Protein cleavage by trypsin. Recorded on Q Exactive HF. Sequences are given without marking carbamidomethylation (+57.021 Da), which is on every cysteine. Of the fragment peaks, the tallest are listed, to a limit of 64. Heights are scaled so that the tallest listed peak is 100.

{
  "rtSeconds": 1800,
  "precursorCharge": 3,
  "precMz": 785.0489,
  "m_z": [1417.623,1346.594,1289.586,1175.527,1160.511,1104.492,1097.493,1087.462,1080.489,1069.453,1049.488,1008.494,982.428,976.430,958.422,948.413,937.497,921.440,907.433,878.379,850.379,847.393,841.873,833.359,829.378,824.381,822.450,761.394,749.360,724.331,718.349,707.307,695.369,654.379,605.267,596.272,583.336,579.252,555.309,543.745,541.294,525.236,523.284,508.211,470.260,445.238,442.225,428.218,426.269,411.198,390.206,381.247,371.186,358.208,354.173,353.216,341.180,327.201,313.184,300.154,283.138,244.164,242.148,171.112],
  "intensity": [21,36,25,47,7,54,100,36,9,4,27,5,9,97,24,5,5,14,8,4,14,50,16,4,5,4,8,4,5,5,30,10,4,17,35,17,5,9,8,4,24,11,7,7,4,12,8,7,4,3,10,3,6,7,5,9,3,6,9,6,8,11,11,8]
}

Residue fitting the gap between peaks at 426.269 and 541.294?
The difference is 115.025, which corresponds to aspartate (D), residue mass 115.027.

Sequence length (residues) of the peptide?
The peptide has 23 residues.

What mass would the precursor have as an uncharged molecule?
2352.125 Da, the result of (m/z minus 1.00728) times 3.

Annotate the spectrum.
244.164: y2 +PK, 358.208: y3 +N, 445.238: y4 +S, 605.267: y5 +C, 718.349: y6 +L, 847.393: y7 +E, 976.430: y8 +E, 1104.492: y9 +Q, 1175.527: y10 +A, 1346.594: y12 +GN, 1417.623: y13 +A, 850.379: y16(2+) +PAN, 171.112: b2 +VA, 242.148: b3 +A, 313.184: b4 +A, 426.269: b5 +L, 541.294: b6 +D, 654.379: b7 +L, 341.180: y3-17, 829.378: y7-18, 958.422: y8-18, 1087.462: y9-17, 543.745: y9-18(2+), 841.873: y16-17(2+), 523.284: b6-18, 283.138: int PAN, 300.154: int ALD, 327.201: int AAAL, 354.173: int PANA, 411.198: int PANAG, 525.236: int PANAGN

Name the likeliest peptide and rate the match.
VAAALDLPANAGNAQEELCSNPK (prob. 0.99)

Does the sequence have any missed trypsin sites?
The peptide contains none.